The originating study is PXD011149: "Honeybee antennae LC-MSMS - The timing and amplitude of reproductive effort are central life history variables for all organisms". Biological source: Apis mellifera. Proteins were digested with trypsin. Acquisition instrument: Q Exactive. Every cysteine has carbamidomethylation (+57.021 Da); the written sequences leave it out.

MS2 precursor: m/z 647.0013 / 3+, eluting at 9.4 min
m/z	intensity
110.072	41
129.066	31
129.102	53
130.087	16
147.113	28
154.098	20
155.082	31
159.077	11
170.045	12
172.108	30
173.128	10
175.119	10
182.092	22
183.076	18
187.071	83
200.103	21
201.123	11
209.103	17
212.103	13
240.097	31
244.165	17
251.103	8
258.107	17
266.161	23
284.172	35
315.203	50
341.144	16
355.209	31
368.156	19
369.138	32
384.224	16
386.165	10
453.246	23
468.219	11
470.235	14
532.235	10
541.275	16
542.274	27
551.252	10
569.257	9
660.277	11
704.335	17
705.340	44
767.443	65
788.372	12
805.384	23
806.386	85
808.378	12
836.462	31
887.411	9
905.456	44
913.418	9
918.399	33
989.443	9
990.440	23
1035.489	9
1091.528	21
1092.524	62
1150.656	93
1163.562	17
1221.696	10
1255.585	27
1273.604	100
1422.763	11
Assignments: y1-H2O (129.102) | y1-NH3 (130.087) | y1 (147.113) | y2-NH3 (201.123) | b2-H2O (240.097) | b2 (258.107) | y3 (315.203) | b3-H2O (341.144) | y8++ (384.224) | internal PGAQV (453.246) | y8 (767.443) | y12 (1150.656) | y13 (1221.696) | y15 (1422.763)
Best candidate: EQTGTSNAPGTKPGAQVPAK - 0.90
Modifications: none
Theoretical neutral mass: 1937.9807 Da
Error: +0.7 ppm
Intensity explained: 26%
Source protein: V-type proton ATPase subunit H isoform X1 (409055, A0A7M7GF80)
Protein's organism: Apis mellifera
Measured neutral mass: 1937.982 Da